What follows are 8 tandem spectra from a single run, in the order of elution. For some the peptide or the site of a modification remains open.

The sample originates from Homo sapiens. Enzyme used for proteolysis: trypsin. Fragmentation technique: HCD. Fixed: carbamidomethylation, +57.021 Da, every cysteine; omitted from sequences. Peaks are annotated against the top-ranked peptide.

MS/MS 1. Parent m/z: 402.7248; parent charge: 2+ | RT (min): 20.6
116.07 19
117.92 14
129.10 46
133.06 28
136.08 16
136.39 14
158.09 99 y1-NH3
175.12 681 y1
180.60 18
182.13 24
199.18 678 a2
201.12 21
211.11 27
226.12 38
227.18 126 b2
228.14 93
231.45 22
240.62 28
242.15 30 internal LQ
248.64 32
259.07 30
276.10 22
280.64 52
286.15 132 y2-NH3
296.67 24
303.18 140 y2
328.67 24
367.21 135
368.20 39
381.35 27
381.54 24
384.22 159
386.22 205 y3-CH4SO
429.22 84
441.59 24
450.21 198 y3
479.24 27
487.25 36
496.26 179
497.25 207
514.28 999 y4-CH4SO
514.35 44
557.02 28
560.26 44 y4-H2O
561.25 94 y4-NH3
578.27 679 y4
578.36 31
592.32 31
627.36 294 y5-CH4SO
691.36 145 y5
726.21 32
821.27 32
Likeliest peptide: LLQM[+15.9949]QR (near certain)

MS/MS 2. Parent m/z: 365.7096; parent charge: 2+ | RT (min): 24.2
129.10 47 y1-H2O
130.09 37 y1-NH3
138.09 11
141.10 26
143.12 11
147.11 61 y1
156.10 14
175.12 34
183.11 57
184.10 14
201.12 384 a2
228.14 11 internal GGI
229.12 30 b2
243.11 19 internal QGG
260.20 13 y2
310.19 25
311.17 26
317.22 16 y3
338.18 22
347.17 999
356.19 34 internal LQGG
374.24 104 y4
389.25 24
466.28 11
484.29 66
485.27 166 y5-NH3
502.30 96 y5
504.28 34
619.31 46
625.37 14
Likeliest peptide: DLQGGIK (near certain)

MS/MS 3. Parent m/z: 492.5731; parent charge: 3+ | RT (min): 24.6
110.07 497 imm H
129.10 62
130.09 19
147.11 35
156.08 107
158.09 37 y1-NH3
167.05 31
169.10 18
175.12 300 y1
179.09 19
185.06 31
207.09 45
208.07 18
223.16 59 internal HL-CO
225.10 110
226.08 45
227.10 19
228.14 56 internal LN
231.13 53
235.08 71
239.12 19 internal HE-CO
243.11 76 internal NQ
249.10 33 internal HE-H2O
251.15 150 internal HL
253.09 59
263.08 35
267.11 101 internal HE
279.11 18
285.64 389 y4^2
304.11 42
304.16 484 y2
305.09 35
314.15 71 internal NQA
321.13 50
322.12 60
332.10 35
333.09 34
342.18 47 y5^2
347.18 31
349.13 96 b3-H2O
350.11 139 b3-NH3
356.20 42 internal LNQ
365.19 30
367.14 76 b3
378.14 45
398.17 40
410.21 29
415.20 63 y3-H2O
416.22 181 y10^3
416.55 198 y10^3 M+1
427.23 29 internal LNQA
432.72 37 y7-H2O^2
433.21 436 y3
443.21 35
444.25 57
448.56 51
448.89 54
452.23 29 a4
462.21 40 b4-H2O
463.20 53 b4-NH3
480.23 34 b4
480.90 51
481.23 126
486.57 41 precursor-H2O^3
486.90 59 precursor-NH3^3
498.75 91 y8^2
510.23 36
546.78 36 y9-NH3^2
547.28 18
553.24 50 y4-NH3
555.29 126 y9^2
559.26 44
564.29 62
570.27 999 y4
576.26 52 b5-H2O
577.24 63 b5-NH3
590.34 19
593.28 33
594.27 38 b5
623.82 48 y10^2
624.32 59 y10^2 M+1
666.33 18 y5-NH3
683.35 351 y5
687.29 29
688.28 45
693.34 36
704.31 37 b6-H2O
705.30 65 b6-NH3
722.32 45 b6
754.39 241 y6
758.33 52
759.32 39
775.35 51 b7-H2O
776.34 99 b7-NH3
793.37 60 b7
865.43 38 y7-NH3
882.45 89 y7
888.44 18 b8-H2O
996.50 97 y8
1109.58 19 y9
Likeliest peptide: N[+0.9840]NHLNQAIHEER (toss-up) or NN[+0.9840]HLNQAIHEER (toss-up)
The fragments leave the site open.

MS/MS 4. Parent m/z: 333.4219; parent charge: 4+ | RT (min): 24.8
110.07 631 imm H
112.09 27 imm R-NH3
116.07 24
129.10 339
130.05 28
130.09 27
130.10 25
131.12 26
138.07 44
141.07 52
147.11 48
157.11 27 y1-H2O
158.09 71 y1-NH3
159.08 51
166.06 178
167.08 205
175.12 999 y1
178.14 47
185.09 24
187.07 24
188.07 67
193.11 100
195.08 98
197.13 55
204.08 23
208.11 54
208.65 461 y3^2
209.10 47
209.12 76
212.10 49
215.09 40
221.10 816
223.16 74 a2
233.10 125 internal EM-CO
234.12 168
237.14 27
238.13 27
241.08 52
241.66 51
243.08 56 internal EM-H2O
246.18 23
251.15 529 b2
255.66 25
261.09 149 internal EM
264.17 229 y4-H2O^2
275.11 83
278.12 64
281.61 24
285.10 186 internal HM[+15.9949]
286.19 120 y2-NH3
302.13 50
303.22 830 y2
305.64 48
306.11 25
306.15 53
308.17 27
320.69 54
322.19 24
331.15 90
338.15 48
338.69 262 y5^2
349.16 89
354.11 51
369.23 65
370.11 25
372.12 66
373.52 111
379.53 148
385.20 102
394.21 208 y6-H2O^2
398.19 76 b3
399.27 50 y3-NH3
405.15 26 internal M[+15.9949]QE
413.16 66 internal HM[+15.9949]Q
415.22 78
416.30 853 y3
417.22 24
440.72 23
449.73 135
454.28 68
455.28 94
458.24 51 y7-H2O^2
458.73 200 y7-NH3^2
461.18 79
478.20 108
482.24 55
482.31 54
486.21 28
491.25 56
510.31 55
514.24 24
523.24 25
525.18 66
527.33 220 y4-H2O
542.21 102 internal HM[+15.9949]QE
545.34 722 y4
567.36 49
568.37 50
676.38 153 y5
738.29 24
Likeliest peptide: IHM[+15.9949]QEMELKR (near certain)

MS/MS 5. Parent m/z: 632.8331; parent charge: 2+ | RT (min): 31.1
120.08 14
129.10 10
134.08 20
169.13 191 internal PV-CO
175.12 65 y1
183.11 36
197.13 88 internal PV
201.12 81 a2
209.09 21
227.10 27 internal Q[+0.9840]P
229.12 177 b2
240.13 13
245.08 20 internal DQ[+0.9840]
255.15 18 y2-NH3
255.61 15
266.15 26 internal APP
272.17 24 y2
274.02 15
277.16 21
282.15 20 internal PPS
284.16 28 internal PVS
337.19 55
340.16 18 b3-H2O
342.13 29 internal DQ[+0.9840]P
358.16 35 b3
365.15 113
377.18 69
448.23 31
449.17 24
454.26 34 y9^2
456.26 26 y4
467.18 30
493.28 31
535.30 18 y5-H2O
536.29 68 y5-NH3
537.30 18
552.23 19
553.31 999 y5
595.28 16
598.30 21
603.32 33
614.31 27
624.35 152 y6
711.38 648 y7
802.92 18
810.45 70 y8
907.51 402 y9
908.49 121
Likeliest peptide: LDQ[+0.9840]PVSAPPSPR (near certain)

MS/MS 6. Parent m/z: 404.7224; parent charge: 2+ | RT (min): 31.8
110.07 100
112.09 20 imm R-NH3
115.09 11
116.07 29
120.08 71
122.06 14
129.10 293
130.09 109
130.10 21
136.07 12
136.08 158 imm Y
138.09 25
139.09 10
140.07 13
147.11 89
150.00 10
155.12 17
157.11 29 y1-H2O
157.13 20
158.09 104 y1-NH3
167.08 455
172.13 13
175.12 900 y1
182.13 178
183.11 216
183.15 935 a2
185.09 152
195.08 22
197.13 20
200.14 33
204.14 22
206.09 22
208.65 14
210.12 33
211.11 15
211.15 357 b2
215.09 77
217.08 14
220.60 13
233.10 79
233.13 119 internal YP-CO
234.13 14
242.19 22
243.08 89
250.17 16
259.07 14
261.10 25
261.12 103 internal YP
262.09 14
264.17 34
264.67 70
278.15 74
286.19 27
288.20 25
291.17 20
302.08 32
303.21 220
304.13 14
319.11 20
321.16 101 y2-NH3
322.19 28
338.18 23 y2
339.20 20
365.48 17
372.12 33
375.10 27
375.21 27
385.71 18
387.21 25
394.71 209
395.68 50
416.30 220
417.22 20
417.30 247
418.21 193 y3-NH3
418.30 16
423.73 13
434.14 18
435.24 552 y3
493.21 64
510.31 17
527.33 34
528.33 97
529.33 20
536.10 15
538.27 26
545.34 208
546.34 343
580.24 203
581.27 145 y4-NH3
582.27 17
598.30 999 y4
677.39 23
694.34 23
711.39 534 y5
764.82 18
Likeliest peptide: PLYPYR (near certain)

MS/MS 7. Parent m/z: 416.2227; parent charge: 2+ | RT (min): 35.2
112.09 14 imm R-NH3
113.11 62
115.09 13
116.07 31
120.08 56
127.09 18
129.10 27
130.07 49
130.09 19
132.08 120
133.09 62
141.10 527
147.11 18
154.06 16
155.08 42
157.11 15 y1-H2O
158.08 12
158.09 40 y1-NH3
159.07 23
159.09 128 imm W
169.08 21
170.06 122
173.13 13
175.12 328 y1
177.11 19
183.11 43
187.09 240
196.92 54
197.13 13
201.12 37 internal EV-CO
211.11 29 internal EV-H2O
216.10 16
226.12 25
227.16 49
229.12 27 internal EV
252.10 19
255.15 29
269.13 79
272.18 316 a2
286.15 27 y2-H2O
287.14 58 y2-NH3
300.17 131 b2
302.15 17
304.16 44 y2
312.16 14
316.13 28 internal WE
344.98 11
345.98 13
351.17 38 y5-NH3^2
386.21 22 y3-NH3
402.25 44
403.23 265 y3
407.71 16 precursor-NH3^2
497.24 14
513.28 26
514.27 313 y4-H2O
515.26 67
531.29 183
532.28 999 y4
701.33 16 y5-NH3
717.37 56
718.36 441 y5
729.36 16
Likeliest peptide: LWEVQ[+0.9840]R (near certain)

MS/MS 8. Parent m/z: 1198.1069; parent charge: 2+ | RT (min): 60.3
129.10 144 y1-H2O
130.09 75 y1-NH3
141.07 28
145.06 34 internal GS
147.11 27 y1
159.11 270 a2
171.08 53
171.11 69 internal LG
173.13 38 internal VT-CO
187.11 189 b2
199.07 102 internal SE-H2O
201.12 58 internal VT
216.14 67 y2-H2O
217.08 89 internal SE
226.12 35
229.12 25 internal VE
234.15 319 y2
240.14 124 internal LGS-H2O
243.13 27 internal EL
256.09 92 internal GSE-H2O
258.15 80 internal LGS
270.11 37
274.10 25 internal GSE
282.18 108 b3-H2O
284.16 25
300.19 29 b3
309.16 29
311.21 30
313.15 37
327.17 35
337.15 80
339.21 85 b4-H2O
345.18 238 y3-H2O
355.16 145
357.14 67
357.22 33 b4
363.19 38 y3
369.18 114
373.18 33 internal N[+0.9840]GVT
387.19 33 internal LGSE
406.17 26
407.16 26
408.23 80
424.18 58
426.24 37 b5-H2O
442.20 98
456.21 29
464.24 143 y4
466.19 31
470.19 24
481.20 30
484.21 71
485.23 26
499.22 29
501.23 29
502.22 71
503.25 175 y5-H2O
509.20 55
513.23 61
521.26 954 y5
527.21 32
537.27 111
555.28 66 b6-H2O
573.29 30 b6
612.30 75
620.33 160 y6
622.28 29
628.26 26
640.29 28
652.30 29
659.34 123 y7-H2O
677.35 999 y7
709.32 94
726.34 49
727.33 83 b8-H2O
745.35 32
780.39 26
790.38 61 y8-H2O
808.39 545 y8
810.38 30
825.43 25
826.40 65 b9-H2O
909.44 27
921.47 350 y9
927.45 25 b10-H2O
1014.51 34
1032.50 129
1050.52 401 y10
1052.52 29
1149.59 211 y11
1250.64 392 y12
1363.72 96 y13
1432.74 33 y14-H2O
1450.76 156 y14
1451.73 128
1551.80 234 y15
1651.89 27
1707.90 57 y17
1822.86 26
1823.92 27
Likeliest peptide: SVLGSEN[+0.9840]GVTSLTVELMGVGTESK (near certain)